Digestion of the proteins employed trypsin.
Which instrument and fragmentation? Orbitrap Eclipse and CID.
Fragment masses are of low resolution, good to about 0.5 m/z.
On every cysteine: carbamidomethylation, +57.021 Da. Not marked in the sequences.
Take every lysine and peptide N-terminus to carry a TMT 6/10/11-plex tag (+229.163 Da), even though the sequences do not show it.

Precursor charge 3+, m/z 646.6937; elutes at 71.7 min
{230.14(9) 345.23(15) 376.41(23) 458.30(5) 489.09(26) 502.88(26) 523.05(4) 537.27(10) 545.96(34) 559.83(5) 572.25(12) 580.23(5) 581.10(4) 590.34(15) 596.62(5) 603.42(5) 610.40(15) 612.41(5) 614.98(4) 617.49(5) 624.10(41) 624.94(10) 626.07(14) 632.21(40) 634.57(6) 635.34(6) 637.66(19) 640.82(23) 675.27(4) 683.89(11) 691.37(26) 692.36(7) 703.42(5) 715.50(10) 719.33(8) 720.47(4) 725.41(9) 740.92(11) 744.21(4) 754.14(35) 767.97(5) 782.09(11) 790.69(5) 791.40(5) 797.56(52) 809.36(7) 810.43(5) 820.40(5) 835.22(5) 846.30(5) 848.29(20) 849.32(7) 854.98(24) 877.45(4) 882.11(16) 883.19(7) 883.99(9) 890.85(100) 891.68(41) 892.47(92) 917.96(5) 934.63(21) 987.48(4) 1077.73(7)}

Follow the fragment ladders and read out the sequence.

The uncharged mass of the precursor at m/z 646.6937 (3+) is 1937.059 Da.

The y ladder begins at 19.018 (water plus a proton) and is read from the C-terminus:
y1 376.41: +357.39 = K(+229.16)
y2 489.09: +112.68 = L/I
y3 590.34: +101.25 = T
y4 691.37: +101.03 = T
y5 820.40: +129.03 = E
y6 877.45: +57.05 = G
y7 934.63: +57.18 = G
Step from the final y ion to the whole peptide (MH+): 1003.44 = a stretch that the mass alone does not identify

In the b series, reading runs from the N-terminus and begins at a proton (1.007):
b1 345.23: +344.22 = D with the terminal +229.16
b2 458.30: +113.07 = L/I
b3 572.25: +113.95 = N
b4 719.33: +147.08 = F
b5 848.29: +128.96 = E

Given the precursor mass, the b ion at 848.29 and the y ion at 934.63 break bonds that are 156.15 apart: R

DLNFERGGETTLK, calculated mass 1937.062 Da, is the peptide that was matched. The mass differences alone cannot distinguish L from I.

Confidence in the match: 99%
Matched peaks: 797.56 is y12++ | 624.10 is b9++ | 545.96 is y8++ | 502.88 is b6++ | 489.09 is y2 | 691.37 is y4 | 376.41 is y1 | 640.82 is parent-H2O+++ | 934.63 is y7 | 848.29 is b5 | 590.34 is y3 | 345.23 is b1 | 610.40 is y9++ | 572.25 is b3 | 683.89 is y10++ | 740.92 is y11++ | 782.09 is b12++ | 725.41 is b11++ | 719.33 is b4 | 692.36 is y4 13C | 849.32 is b5 13C | 559.83 is b8++ | 458.30 is b2 | 820.40 is y5 | 720.47 is b4 13C | 987.48 is b6-NH3 | 877.45 is y6